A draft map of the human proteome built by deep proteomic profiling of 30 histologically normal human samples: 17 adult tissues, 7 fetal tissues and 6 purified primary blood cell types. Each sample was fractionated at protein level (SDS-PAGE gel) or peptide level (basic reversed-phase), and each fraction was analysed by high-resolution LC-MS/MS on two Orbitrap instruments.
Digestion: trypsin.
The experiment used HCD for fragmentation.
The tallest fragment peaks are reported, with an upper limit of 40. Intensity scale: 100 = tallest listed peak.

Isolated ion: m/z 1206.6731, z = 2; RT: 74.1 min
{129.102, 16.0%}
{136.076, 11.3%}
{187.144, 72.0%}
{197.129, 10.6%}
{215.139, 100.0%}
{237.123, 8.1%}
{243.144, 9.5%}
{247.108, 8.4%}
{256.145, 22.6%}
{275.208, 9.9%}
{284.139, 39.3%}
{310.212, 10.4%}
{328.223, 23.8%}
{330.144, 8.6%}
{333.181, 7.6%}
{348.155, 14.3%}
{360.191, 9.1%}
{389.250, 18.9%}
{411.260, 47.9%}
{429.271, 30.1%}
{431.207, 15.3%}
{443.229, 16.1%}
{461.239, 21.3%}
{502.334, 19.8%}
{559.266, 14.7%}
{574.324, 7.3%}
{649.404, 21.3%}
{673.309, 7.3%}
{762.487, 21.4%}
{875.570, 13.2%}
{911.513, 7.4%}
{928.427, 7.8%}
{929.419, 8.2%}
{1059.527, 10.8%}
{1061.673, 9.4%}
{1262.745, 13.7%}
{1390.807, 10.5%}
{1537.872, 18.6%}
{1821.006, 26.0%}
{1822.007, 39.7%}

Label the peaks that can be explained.
m/z 275.208: y_2 +KK
m/z 389.250: y_3 +N
m/z 502.334: y_4 +L
m/z 649.404: y_5 +F
m/z 762.487: y_6 +L
m/z 875.570: y_7 +I
m/z 1061.673: y_9 +SV
m/z 1262.745: y_11 +NS
m/z 1390.807: y_12 +Q
m/z 1537.872: y_13 +F
m/z 1821.006: y_15 +PW
m/z 215.139: b_2 +TI
m/z 328.223: b_3 +I
m/z 429.271: b_4 +T
m/z 129.102: y_1-H2O
m/z 197.129: b_2-H2O
m/z 310.212: b_3-H2O
m/z 411.260: b_4-H2O
m/z 574.324: b_5-H2O
m/z 187.144: a_2
m/z 243.144: internal NK
m/z 256.145: internal PW-CO
m/z 284.139: internal PW
m/z 431.207: internal PWF
m/z 559.266: internal PWFQ
m/z 673.309: internal PWFQN
m/z 136.076: Y immonium
m/z 1822.007: y_15 13C

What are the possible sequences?
TIITYPWFQNSSVILFLNKK, 99%

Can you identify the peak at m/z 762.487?
m/z 762.487 is labelled y_6, which refers to the last 6 residues (LFLNKK), charge 1+.